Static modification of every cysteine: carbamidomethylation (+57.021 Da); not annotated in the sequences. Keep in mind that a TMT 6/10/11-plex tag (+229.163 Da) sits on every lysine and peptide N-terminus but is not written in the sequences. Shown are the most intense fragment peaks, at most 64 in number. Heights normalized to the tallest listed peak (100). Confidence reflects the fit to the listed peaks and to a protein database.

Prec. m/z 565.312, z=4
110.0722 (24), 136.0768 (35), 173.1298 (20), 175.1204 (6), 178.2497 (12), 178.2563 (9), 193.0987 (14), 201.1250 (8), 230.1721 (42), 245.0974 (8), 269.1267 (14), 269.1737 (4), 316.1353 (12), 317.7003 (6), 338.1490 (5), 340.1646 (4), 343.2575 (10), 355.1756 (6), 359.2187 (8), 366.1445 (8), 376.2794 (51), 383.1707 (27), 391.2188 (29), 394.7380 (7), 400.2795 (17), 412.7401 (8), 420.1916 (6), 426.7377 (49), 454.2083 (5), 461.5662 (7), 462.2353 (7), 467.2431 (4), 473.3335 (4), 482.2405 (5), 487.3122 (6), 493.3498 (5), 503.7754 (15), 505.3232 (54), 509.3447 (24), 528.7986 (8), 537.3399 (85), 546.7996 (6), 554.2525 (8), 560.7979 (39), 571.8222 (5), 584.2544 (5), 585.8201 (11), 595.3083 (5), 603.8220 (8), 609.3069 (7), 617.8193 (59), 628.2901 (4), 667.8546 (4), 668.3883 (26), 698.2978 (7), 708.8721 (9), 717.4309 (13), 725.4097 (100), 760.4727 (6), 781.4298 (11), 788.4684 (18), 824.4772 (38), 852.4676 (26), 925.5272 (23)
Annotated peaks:
y1 +K: 376.28
y2 +E: 505.32
y3 +Y: 668.39
y4 +G: 725.41
y5 +V: 824.48
y5(2+): 412.74
y6 +T: 925.53
b1 +L: 343.26
b2 +G: 400.28
b3 +H: 537.34
b3(2+): 269.17
b4(2+) +P: 317.70
b5 +M(ox): 781.43
b5(2+): 391.22
b6 +A: 852.47
b6(2+): 426.74
b8(2+) +PG: 503.78
b9(2+) +N: 560.80
b10(2+) +N: 617.82
y2-H2O: 487.31
b5-CH4SO: 717.43
b6-CH4SO: 788.47
b10-NH3(2+): 609.31
b12-H2O(2+): 708.87
a3: 509.34
internal-VT-CO: 173.13
internal-VT: 201.13
internal-PM(ox): 245.10
internal-PGN: 269.13
internal-PM(ox)A: 316.14
internal-APGN: 340.16
internal-PGNN: 383.17
internal-PGNNV: 482.24
internal-PM(ox)APGN: 584.25
immonium H: 110.07
immonium Y: 136.08
whole tag: 230.17
Candidate peptides:
#1 LGHPM(ox)APGNNVTVGYEK (near certain)
Mods: oxidation on M5 | Elemental formula: C94[13C]8H162N24[15N]2O29S | Matched intensity: 83% | Neutral mass: 2257.219 Da

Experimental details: The material is from Desulfitobacterium hafniense DCB-2. Recorded for this sample: strain: DCB-2; material: cells; extract: OFF-Gel peptide fraction; fraction: 09. The digestion used trypsin. The instrument in this experiment was Orbitrap Fusion Lumos; ions were fragmented by HCD.